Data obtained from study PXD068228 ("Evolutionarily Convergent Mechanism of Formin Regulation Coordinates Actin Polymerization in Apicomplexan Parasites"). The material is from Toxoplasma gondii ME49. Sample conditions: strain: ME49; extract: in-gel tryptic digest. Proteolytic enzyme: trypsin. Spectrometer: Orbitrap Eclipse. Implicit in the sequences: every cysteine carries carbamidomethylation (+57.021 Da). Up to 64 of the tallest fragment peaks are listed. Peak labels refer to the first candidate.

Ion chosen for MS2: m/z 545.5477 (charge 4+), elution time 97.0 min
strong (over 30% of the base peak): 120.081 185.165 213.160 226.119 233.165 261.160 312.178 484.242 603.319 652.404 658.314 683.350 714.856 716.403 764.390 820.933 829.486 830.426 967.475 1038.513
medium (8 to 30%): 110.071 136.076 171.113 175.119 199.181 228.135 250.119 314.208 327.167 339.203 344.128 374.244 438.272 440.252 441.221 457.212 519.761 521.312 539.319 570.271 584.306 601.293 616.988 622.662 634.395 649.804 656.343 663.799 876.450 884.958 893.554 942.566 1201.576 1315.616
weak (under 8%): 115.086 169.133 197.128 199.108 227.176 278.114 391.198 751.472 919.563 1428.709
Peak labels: 175.12 = y1; 312.18 = y2; 441.22 = y3; 683.35 = y5; 967.48 = y7; 484.24 = y7 2+; 1038.51 = y8; 519.76 = y8 2+; 1201.58 = y9; 601.29 = y9 2+; 1315.62 = y10; 658.31 = y10 2+; 1428.71 = y11; 714.86 = y11 2+; 764.39 = y12 2+; 820.93 = y13 2+; 884.96 = y14 2+; 622.66 = y15 3+; 656.34 = y16 3+; 213.16 = b2; 314.21 = b3; 539.32 = b5; 652.40 = b6; 751.47 = b7; 649.80 = y10-NH3 2+; 876.45 = y14-NH3 2+; 521.31 = b5-H2O; 634.40 = b6-H2O; 185.17 = a2; 171.11 = TP-CO internal; 199.11 = TP internal; 226.12 = PQ internal; 228.14 = IN internal; 233.17 = FL-CO internal; 250.12 = NY-CO internal; 261.16 = FL internal; 278.11 = NY internal; 327.17 = TPQ internal; 339.20 = PQL internal; 391.20 = INY internal; 438.27 = PQLV internal; 440.25 = ITPQ internal; 110.07 = immonium H; 120.08 = immonium F; 136.08 = immonium Y
Top candidate: VITPQLVINYAHFLEEHR, 0.99
PTMs: none
Molecular formula: C101H155N27O27
Monoisotopic mass: 2178.1586 Da
Intensity explained: 75%
Source protein: XPA binding protein 2 family protein (TGME49_305240, A0A125YX83)
Residues: 559-576